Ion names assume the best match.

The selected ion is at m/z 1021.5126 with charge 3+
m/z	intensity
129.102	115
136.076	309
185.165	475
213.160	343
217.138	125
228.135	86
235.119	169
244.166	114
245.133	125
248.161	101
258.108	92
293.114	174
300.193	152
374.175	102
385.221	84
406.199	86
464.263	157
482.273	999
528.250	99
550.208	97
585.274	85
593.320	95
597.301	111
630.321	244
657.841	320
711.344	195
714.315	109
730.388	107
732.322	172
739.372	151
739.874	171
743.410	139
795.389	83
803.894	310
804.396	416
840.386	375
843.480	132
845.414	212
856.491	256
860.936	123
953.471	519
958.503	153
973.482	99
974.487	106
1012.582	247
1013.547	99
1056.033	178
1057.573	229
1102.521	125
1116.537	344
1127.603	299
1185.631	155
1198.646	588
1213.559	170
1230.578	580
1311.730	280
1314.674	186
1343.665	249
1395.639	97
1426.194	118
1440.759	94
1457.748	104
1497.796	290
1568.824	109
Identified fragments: 482.273 [y4] | 1230.578 [y10] | 953.471 [y8] | 185.165 [a2] | 804.396 [b14++ M+1] | 840.386 [y7] | 1116.537 [y9] | 213.160 [b2] | 657.841 [b12++] | 803.894 [b14++] | 136.076 [immonium Y] | 1343.665 [y11] | 1057.573 [b10] | 711.344 [y6] | 1314.674 [b12] | 293.114 [int(EY)] | 739.874 [b13++ M+1] | 1213.559 [y10-NH3] | 235.119 [int(PH)] | 464.263 [y4-H2O] | 1185.631 [b11] | 958.503 [b9] | 300.193 [b3] | 739.372 [b13++] | 843.480 [b8] | 129.102 [y1-H2O] | 597.301 [y5] | 730.388 [b7] | 248.161 [y2] | 593.320 [b11++] | 258.108 [int(QE)] | 406.199 [int(YEL)] | 228.135 [int(VQ)] | 585.274 [b6-NH3] | 385.221 [y3] | 795.389 [b14-NH3++]
Putative peptide: IVSMGNKIDVQEYELLNYLENDPHTK
Confidence: 0.99
Molecular formula: C135H212N34O45S
Precursor error: +3.0 ppm
Share of listed intensity explained: 64%
Backbone bonds with an ion: 20 of 25
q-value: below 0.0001
From protein: acetate--CoA ligase (ADP-forming) (acd, Q6M0L7)
Residues: 182-207
Observed mass: 3061.516 Da
Order not shown by the fragments: I1-V2, M4-K7, T25-K26
Likely interfering peptide: MLETAGEIADGVLINASNPK (2+), giving 244.166 [y2] | 245.133 [b2] | 374.175 [b3] | 630.321 [y6] | 732.322 [b7] | 743.410 [y7] | 845.414 [b8] | 856.491 [y8] | 1012.582 [y10] | 1127.603 [y11] | 1198.646 [y12] | 1311.730 [y13] | 1497.796 [y15] | 1568.824 [y16]

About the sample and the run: The study covers Nitratidesulfovibrio vulgaris str. Hildenborough and Methanococcus maripaludis S2. The enzyme used for digestion was trypsin. The instrument was Orbitrap Exploris 480, and the fragmentation method was HCD.